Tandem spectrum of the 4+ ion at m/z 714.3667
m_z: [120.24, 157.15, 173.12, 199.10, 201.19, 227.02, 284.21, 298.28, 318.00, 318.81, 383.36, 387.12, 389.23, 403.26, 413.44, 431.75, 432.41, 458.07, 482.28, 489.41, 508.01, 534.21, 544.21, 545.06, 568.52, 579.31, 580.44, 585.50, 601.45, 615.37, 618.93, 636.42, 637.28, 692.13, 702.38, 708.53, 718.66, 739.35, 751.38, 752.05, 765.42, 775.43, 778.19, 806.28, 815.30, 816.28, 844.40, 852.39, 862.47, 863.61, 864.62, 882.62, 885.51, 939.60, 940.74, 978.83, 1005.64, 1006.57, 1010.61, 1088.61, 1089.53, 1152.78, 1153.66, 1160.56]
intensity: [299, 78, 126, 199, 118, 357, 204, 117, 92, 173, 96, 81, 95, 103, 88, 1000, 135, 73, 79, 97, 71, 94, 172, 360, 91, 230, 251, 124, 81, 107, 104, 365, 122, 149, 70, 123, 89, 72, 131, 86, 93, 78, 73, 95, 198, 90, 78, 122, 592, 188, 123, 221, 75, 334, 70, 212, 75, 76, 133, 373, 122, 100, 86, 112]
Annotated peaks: 482.28 y4; 579.31 y5; 636.42 y6; 318.81 y6++; 765.42 y7; 862.47 y8; 431.75 y8++; 1088.61 y10; 545.06 y10++; 580.44 y11++; 739.35 y14++; 885.51 y24+++; 201.19 b2; 1005.64 b9; 1152.78 b10; 718.66 b13++; 844.40 y8-H2O; 284.21 b3-H2O; 601.45 b6-H2O; 173.12 a2; 383.36 y3 or y7++; 120.24 immonium F; 637.28 y6 13C; 863.61 y8 13C; 1089.53 y10 13C; 1153.66 b10 13C
Top candidate: LSTGFIKEEFPEGFIAPEPEGPVAHR 99%
Explained intensity: 53% | Protein match: propionyl-CoA carboxylase (pccA, Q84FZ0) | Position in protein: 441-466 | Residues whose order the peaks leave open: L1-S2, T3-E9, P11-E12, F14-I15, P17-E18, V23-R26

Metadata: The sample is from Methylorubrum extorquens PA1. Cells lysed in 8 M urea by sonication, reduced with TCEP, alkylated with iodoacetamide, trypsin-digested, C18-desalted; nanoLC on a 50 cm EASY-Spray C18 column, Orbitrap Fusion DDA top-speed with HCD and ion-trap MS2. Recorded for this sample: strain: PA1; material: bacterial cells; setting: in planta (Arabidopsis thaliana phyllosphere). enzyme=trypsin. Acquisition details: instrument Orbitrap Fusion, fragmentation HCD. Fragments were measured at unit resolution, so match them within 0.5 m/z.